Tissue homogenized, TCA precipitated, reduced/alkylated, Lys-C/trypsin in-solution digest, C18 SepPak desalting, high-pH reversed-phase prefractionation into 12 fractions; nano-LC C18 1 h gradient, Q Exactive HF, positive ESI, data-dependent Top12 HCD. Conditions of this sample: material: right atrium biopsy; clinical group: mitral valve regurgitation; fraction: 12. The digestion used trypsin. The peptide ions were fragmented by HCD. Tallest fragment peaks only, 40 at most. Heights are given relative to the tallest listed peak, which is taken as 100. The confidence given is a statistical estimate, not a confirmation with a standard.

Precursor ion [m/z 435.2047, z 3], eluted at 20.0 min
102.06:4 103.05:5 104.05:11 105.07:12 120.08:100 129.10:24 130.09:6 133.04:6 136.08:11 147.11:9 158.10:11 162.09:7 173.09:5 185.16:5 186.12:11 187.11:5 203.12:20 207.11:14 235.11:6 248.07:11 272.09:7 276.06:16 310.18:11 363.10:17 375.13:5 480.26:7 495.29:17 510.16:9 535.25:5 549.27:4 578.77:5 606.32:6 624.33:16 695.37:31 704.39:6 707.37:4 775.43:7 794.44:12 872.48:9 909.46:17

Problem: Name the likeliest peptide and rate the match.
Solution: FSC[Carbamidomethyl]DVAEGKYK (prob. 99%)

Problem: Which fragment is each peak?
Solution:
120.08  immonium F
695.37  y(6)
129.10  y(1)-H2O
363.10  int. SC[Carbamidomethyl]D
909.46  y(8)
495.29  y(4)
624.33  y(5)
276.06  int. C[Carbamidomethyl]D
207.11  a(2)
794.44  y(7)
136.08  immonium Y
310.18  y(2)
186.12  int. GK
248.07  int. SC[Carbamidomethyl]
510.16  b(4)
147.11  y(1)
133.04  immonium C(cam)
130.09  y(1)-NH3
606.32  y(5)-H2O
235.11  b(2)
375.13  int. C[Carbamidomethyl]DV
578.77  y(10)^2+
535.25  y(9)^2+
102.06  immonium E